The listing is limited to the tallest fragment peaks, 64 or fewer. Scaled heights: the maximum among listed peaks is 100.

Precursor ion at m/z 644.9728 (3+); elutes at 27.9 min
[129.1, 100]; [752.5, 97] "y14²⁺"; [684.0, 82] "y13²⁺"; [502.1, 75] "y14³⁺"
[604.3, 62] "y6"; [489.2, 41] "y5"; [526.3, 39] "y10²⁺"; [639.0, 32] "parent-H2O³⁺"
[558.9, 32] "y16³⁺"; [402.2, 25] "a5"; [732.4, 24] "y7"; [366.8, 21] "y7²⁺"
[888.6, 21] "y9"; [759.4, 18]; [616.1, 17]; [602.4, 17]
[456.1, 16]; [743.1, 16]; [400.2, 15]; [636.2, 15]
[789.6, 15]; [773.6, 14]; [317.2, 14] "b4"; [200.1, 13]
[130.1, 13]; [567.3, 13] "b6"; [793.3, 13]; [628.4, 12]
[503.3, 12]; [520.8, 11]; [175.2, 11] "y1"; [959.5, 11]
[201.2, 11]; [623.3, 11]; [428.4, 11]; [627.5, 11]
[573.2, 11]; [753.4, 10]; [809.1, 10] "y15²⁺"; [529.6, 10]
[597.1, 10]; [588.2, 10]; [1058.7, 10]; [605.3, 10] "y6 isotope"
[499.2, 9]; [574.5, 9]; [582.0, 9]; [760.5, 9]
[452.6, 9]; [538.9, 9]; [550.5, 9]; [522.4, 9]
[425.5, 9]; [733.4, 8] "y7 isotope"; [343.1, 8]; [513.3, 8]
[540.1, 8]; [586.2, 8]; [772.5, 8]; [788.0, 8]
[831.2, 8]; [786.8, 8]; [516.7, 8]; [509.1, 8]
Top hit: SGDGIHGEEYGVKDGVTGR
Assignment confidence: 99%
Molecular formula: C80H125N25O31
Backbone bonds with an ion: 10 of 18
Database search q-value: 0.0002
Neutral mass: 1931.897 Da
Order taken from the database: S1-D3, G7-E9, G11-V12, G15-G18

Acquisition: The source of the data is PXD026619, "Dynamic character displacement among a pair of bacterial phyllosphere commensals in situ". Organisms in this study: Rhizobium sp. Leaf68 and Sphingomonas sp. Leaf257. Digestion: trypsin. Fragmentation: HCD; instrument: Orbitrap Fusion. Fragments were measured at unit resolution, so match them within 0.5 m/z.